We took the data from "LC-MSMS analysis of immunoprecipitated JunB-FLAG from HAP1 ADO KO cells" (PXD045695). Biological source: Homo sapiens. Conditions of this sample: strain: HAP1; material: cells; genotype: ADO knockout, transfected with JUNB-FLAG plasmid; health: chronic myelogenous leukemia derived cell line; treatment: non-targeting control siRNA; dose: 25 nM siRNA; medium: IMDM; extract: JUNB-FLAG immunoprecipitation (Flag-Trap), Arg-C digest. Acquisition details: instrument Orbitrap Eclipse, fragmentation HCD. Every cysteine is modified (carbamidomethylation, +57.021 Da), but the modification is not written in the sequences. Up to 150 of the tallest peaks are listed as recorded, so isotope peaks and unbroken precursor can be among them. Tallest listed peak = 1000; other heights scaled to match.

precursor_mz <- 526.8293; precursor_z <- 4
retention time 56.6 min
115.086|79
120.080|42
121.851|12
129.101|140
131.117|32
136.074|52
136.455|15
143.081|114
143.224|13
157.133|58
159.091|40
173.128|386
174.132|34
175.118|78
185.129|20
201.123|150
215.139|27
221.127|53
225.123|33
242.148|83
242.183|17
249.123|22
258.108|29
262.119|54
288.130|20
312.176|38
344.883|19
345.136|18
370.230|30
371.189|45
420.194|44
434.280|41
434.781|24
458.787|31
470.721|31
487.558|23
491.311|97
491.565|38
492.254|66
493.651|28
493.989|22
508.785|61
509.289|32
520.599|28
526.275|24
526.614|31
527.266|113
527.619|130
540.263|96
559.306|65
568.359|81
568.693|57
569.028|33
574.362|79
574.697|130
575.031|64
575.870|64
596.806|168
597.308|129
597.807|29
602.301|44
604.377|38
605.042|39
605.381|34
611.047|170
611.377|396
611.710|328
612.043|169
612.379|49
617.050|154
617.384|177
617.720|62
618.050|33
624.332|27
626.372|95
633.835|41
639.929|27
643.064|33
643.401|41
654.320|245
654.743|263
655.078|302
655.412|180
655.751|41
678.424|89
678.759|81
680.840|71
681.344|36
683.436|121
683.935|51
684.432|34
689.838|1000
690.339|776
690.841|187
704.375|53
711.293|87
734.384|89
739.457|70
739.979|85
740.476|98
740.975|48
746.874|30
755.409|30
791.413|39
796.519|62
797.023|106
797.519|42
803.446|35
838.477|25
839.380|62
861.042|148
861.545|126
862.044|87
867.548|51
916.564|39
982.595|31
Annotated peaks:
175.12,y1 +R
312.18,y2 +H
626.37,y5 +VSK
739.46,y6 +L
370.23,y6^2
867.55,y7 +K
434.28,y7^2
575.87,y10^2 +GLI
639.93,y11^2 +K
796.52,y14^2 +LLS
861.04,y15^2 +E
574.36,y15^3
617.05,y16^3 +Q
654.74,y17^3 +L
491.31,y17^4
678.42,y18^3 +A
143.08,b2 +AA
683.44,b13^2
739.98,b14^2 +L
493.65,b14^3
916.56,y16-NH3^2
115.09,a2
371.19,internal LQE
434.78,y7^2 13C
491.57,y17^4 13C
493.99,b14^3 13C
574.70,y15^3 13C
575.03,y15^3 13C2
617.38,y16^3 13C
617.72,y16^3 13C2
618.05,y16^3 13C3
655.08,y17^3 13C
655.41,y17^3 13C2
655.75,y17^3 13C3
678.76,y18^3 13C
683.94,b13^2 13C
684.43,b13^2 13C2
740.48,b14^2 13C
740.98,b14^2 13C2
797.02,y14^2 13C
797.52,y14^2 13C2
861.55,y15^2 13C
862.04,y15^2 13C2
Rank 1: AALQELLSKGLIKLVSKHR - near certain, 99%
PTMs: none | Calculated monoisotopic mass: 2103.2892 Da | Precursor error: -0.5 ppm | Intensity explained: 35% | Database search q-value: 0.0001 | Protein match: Small ribosomal subunit protein eS25 (RPS25, P62851) | Protein positions: 86-104 | Taxon: Homo sapiens | Precursor neutral mass: 2103.288 Da